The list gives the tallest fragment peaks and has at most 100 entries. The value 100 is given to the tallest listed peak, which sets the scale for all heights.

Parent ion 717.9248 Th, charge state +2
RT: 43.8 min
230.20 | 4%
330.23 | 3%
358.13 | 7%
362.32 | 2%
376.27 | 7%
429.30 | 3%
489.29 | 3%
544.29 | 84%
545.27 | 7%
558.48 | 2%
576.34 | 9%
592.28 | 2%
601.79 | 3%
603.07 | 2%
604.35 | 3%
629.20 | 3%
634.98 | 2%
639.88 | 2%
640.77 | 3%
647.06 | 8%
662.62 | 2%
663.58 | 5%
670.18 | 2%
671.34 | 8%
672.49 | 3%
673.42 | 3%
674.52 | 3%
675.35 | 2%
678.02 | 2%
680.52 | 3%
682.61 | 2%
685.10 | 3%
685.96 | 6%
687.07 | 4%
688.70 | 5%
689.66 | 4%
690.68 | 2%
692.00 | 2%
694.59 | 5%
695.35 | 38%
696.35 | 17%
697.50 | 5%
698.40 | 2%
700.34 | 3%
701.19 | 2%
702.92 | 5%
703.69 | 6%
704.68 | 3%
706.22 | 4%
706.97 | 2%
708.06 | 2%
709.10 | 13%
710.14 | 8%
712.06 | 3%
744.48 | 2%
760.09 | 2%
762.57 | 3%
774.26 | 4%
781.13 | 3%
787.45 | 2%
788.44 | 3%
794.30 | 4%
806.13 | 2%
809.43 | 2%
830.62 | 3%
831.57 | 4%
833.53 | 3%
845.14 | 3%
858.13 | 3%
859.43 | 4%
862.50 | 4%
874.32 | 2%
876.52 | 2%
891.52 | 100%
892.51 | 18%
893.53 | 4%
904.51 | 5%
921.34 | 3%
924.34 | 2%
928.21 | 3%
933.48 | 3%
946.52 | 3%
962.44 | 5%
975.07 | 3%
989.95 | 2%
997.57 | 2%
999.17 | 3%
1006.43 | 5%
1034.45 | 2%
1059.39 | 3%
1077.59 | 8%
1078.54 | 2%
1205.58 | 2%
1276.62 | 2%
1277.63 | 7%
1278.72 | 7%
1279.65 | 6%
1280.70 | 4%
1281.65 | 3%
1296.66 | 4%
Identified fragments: 376.27 (y1+ +K[+229.1629]), 489.29 (y2+ +L), 576.34 (y3+ +S), 891.52 (y6+ +PFA), 1077.59 (y8+ +AD), 429.30 (b2+ +[+229.1629]-QA), 544.29 (b3+ +D), 788.44 (b5+ +PF), 859.43 (b6+ +A), 946.52 (b7+ +S), 330.23 (a1+), 709.10 (precursor-H2O++), 545.27 (b3+ M+1), 892.51 (y6+ M+1), 1078.54 (y8+ M+1)
Putative IDs:
  [+229.1629]-QADPFASLK[+229.1629] [firm, 99%]
PTMs: a TMT 6/10/11-plex tag on the N-terminus and a TMT 6/10/11-plex tag on K9
Elemental formula: C60[13C]8H109N13[15N]2O18
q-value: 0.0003
Precursor neutral mass: 1433.835 Da
Order not fixed by the main ion series: P4-F5

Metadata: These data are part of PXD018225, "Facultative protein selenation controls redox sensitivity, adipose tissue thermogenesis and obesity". Species of origin: Mus musculus. Protein digestion was performed with trypsin. Fragmentation by CID; spectra measured on LTQ Orbitrap Velos. Fragment m/z values are accurate only to about 0.5.